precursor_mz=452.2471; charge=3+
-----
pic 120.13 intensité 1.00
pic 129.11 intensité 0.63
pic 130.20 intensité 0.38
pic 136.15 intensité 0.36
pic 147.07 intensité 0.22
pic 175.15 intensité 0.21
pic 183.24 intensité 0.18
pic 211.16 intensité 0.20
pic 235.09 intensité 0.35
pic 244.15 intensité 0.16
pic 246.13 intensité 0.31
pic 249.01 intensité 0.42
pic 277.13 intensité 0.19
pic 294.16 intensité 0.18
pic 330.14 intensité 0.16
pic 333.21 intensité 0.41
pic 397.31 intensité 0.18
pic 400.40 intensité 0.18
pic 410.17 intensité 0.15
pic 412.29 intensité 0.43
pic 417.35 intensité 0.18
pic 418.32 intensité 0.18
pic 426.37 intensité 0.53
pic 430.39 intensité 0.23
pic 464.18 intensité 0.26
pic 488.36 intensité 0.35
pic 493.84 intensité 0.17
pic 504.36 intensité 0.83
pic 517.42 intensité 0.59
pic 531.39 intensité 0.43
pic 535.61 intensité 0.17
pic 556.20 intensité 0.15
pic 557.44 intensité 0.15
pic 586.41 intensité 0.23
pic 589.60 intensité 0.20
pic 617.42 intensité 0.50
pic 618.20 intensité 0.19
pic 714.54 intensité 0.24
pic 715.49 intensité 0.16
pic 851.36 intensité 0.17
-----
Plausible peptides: {"SRPFEPHPLFK": "confident"}
Chemical formula: C65H95N17O15
Peak assignments: 120.13 imm(F); 504.36 y4; 129.11 y1-H2O; 426.37 b7++; 617.42 b5; 531.39 b9++; 488.36 b4; 714.54 b6; 147.07 y1; 417.35 b7-H2O++ or y10-H2O+++; 294.16 y2; 851.36 b7; 244.15 b2; 556.20 y9++

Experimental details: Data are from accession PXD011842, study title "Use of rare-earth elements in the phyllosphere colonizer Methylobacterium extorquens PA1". The sample material stems from Methylorubrum extorquens PA1. Sample conditions: strain: PA1; material: bacterial cells; setting: in planta (Arabidopsis thaliana phyllosphere). Protease: trypsin. Fragment spectra were generated by HCD and measured on Orbitrap Fusion. The fragment scans are low resolution (about ±0.5 m/z).